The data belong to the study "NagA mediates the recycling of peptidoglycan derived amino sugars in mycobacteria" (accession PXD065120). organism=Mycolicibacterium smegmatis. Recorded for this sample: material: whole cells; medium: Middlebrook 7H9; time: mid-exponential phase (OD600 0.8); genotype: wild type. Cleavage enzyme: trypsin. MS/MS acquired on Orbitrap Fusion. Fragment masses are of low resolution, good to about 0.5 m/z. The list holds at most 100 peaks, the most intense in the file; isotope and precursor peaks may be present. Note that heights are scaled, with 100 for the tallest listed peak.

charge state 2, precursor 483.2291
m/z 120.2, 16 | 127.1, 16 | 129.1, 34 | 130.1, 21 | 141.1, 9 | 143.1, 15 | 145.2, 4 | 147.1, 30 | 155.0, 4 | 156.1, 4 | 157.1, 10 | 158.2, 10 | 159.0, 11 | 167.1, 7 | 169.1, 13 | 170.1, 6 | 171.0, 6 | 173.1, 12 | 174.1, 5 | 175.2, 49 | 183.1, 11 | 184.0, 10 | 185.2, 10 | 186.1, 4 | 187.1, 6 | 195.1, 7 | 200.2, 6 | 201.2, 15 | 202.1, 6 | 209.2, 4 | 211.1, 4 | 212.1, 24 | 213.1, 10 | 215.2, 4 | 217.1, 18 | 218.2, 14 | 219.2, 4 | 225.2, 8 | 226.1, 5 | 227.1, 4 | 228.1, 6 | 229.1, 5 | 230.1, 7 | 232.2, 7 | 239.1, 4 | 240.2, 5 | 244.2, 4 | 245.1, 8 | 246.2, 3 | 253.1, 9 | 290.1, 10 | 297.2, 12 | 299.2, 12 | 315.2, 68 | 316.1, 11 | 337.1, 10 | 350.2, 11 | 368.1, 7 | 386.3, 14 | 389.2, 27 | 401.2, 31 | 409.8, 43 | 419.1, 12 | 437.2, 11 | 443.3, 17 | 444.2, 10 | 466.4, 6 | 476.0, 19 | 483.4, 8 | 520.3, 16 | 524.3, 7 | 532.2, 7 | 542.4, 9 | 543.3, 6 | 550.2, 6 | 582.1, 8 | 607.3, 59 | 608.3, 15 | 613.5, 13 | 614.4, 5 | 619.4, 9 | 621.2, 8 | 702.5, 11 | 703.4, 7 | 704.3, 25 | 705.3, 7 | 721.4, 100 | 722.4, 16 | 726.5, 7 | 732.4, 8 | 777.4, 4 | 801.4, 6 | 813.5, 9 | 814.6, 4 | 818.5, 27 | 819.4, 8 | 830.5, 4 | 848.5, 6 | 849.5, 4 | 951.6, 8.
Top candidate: FPNSMVDR [0.99]
Formula: C41H64N12O13S
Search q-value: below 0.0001
Measured neutral mass: 964.444 Da
Order taken from the database: none
Annotation: 175.2 (y(1)) | 290.1 (y(2)) | 389.2 (y(3)) | 520.3 (y(4)) | 607.3 (y(5)) | 721.4 (y(6)) | 818.5 (y(7)) | 409.8 (y(7)++) | 245.1 (b(2)) | 157.1 (y(1)-H2O) | 704.3 (y(6)-NH3) | 801.4 (y(7)-NH3) | 217.1 (a(2)) | 608.3 (y(5) isotope) | 705.3 (y(6)-NH3 isotope) | 722.4 (y(6) isotope) | 819.4 (y(7) isotope)